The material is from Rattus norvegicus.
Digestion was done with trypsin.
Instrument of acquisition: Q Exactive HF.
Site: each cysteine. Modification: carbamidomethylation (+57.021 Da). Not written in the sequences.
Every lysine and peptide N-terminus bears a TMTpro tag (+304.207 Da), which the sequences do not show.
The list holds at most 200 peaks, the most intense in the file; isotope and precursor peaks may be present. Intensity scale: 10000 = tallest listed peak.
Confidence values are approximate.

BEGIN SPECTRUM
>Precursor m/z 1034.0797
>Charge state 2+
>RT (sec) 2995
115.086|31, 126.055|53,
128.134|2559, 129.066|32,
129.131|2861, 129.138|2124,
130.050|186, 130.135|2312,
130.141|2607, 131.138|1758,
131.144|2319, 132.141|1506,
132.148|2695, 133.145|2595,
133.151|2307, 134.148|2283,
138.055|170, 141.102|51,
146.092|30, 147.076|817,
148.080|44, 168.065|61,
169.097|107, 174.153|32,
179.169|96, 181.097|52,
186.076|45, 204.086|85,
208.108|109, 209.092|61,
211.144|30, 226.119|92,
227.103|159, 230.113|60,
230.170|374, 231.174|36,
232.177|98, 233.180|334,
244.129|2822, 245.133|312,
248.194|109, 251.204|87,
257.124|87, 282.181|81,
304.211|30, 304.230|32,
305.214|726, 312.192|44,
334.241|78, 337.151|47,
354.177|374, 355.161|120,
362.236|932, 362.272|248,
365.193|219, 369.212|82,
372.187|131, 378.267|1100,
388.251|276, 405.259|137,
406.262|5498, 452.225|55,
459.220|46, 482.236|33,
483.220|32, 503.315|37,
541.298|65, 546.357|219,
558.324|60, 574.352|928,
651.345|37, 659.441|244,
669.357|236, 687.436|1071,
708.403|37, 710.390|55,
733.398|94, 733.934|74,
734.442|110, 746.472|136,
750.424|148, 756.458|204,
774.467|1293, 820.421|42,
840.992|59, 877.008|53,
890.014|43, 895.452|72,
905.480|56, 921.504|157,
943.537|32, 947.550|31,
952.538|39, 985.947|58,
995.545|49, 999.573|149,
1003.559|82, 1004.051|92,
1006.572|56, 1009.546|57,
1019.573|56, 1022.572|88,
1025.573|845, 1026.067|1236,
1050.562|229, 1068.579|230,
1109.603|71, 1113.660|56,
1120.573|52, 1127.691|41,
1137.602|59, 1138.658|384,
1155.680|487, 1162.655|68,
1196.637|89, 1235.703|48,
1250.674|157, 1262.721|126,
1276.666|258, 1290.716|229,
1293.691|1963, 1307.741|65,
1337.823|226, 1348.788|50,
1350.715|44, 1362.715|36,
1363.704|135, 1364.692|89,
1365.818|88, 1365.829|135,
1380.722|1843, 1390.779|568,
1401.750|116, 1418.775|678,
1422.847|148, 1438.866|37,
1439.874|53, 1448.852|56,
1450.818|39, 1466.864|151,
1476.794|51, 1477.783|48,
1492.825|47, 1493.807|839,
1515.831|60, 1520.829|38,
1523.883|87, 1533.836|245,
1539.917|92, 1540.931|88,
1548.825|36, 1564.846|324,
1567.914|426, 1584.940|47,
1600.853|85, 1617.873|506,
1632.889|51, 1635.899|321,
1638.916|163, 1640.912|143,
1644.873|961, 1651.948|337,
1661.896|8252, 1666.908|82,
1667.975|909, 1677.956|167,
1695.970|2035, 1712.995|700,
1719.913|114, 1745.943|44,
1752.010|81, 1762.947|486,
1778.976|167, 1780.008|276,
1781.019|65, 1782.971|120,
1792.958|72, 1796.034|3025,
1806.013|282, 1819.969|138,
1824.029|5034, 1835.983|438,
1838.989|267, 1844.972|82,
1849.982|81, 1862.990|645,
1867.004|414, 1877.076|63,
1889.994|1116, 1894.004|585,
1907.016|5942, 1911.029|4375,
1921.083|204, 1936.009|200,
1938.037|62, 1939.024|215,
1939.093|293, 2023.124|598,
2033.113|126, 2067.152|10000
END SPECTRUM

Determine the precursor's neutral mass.
2066.145 Da. Working: subtract the proton mass 1.00728 from the m/z, then multiply by 2.

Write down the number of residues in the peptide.
Number of residues: 16.

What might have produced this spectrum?
TPALSPQRPLTTQQPQ
Confidence: very strong, 99%

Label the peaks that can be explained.
precursor: 2067.152
y15: 1661.896
b1: 406.262
b14: 1824.029
a14: 1796.034
tag reporter: 129.131
y2: 244.129
tag reporter: 132.148
tag reporter: 130.141
tag reporter: 133.145
tag reporter: 128.134
tag reporter: 131.144
tag reporter: 130.135
tag reporter: 133.151
tag reporter: 134.148
tag reporter: 129.138
b13: 1695.970
y11: 1293.691
y12: 1380.722
tag reporter: 131.138
tag reporter: 132.141
b5: 774.467
precursor-NH3++ isotope: 1026.067
a1: 378.267
b4: 687.436
y15-NH3: 1644.873
b3: 574.352
a13: 1667.975
precursor-NH3++: 1025.573
y13: 1493.807
y1: 147.076
tag ion: 305.214
b8: 1155.680
b12: 1567.914
b8-NH3: 1138.658
y3-H2O: 354.177
y14: 1564.846
y2 isotope: 245.133
b14-H2O: 1806.013
y11-NH3: 1276.666
a4: 659.441
int. PLTTQQ: 669.357
y9: 1068.579
y9-H2O: 1050.562
a10: 1337.823
a3: 546.357
b15: 1921.083
b5-H2O: 756.458
b13-H2O: 1677.956
y2-NH3: 227.103
b11: 1466.864
b7: 999.573
a5: 746.472
y12-NH3: 1363.704
y3: 372.187
y3-NH3: 355.161
b11++ isotope: 734.442
int. PA: 169.097
y2-H2O: 226.119
a12: 1539.917
y10: 1196.637
b10: 1365.818
a12 isotope: 1540.931
int. QQ: 257.124
int. PALS: 369.212
int. PAL: 282.181
b11++: 733.934
y8-NH3: 895.452
int. PLTTQ: 541.298
int. TQ: 230.113
b11-H2O: 1448.852
a11 isotope: 1439.874
int. PA-CO: 141.102
b10-NH3: 1348.788
b9-NH3: 1235.703
int. TTQQ: 459.220
y1 isotope: 148.080
int. PLT: 312.192
a8: 1127.691
b15-NH3++: 952.538
a11: 1438.866
b2: 503.315
y12-H2O: 1362.715
y4-H2O: 482.236
y4-NH3: 483.220
y1-H2O: 129.066
int. PL: 211.144